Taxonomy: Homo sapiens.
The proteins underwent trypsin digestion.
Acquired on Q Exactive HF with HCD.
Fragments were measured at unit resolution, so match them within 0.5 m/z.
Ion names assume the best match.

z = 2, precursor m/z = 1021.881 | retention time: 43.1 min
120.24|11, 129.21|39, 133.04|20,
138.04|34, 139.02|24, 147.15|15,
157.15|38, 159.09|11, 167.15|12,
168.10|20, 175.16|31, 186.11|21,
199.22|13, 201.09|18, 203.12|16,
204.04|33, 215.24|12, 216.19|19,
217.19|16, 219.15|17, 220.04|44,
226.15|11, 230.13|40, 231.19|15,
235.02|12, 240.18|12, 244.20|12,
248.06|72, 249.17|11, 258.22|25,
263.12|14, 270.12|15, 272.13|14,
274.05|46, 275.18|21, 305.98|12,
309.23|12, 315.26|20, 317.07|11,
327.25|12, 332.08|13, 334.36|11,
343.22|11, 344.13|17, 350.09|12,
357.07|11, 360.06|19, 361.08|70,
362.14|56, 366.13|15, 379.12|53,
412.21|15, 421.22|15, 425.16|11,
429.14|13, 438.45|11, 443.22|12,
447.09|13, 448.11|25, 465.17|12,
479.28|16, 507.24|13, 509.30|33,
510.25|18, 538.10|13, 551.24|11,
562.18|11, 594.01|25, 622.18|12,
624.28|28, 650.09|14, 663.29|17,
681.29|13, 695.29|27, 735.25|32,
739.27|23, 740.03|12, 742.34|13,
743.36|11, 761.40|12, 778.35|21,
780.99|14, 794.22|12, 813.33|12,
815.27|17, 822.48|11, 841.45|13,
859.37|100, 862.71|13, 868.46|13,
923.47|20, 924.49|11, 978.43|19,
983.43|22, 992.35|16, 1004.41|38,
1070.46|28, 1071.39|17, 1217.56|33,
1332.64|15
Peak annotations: 147.15 y1, 275.18 y2, 509.30 y4, 624.28 y5, 739.27 y6, 868.46 y7, 983.43 y8, 1070.46 y9, 1217.56 y10, 1332.64 y11, 248.06 b2, 379.12 b3, 230.13 b2-H2O, 361.08 b3-H2O, 448.11 b4-H2O, 622.18 b6-H2O, 133.04 a1, 220.04 a2, 1071.39 y9 M+1
ID: C(cam)SMSSSADFSDEDDFSQK (99%)
Mods: carbamidomethylation on C1
Elemental formula: C81H119N21O37S2
Calculated mass: 2041.7517 Da
Share of listed intensity explained: 28%
Backbone bonds with an ion: 12 of 17
Taxon: Homo sapiens